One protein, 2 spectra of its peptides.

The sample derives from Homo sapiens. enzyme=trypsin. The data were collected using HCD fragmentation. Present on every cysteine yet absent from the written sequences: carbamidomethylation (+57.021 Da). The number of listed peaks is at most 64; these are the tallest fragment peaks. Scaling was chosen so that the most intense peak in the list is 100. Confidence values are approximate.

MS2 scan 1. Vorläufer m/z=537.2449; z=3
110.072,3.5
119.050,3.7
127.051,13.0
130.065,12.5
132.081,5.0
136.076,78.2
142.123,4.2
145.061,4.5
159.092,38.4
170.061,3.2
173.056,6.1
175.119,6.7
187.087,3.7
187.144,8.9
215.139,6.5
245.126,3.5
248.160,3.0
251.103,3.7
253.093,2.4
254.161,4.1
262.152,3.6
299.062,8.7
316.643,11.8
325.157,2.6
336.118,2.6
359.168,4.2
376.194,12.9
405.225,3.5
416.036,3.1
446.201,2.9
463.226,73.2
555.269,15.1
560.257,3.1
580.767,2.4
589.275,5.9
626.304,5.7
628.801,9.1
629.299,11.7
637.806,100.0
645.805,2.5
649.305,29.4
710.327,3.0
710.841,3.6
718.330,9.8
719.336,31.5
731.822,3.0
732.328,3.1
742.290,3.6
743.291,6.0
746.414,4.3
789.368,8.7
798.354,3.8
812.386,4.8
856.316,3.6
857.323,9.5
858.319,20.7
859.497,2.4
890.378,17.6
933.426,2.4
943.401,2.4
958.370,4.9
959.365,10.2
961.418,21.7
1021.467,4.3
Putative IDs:
1) GDYPRWDAWSNSR (99%)
Marked peaks:
m/z 175.119: y1
m/z 262.152: y2
m/z 376.194: y3
m/z 463.226: y4
m/z 649.305: y5
m/z 325.157: y5^2
m/z 637.806: y10^2
m/z 719.336: y11^2
m/z 173.056: b2
m/z 336.118: b3
m/z 589.275: b5
m/z 890.378: b7
m/z 961.418: b8
m/z 245.126: y2-NH3
m/z 359.168: y3-NH3
m/z 446.201: y4-NH3
m/z 316.643: y5-NH3^2
m/z 580.767: y9-NH3^2
m/z 628.801: y10-H2O^2
m/z 710.327: y11-H2O^2
m/z 943.401: b8-H2O
m/z 145.061: a2
m/z 933.426: a8
m/z 254.161: int(PR)
m/z 555.269: int(PRWD)
m/z 626.304: int(PRWDA)
m/z 812.386: int(PRWDAW)
m/z 136.076: Y immonium
m/z 159.092: W immonium
m/z 629.299: y10-H2O^2 M+1

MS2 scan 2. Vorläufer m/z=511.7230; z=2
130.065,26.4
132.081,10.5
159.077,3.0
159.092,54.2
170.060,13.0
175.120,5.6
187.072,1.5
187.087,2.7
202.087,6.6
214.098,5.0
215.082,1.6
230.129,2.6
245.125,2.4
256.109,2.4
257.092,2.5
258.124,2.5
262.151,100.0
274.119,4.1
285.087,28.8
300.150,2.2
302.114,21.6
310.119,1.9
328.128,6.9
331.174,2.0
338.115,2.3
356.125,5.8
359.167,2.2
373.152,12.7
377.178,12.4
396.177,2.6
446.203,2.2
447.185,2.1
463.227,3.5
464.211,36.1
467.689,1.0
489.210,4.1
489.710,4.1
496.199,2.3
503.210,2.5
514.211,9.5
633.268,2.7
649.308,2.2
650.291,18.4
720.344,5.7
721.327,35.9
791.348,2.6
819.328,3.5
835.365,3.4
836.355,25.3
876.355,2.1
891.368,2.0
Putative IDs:
1) WDAWSN(+0.98)SR (99%)
Marked peaks:
m/z 175.120: y1
m/z 262.151: y2
m/z 377.178: y3
m/z 464.211: y4
m/z 650.291: y5
m/z 721.327: y6
m/z 836.355: y7
m/z 302.114: b2
m/z 373.152: b3
m/z 245.125: y2-NH3
m/z 359.167: y3-H2O
m/z 446.203: y4-H2O
m/z 447.185: y4-NH3
m/z 633.268: y5-NH3
m/z 819.328: y7-NH3
m/z 274.119: a2
m/z 503.210: prec-NH3^2
m/z 159.077: int(DA-CO)
m/z 187.072: int(DA)
m/z 230.129: int(AW-CO)
m/z 258.124: int(AW)
m/z 159.092: W immonium

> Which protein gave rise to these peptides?
Beta-crystallin B3 (CRYBB3, P26998).

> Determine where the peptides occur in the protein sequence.
GDYPRWDAWSNSR (84-96), WDAWSNSR (89-96).

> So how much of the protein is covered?
Coverage: 13 of 211 residues, 6%.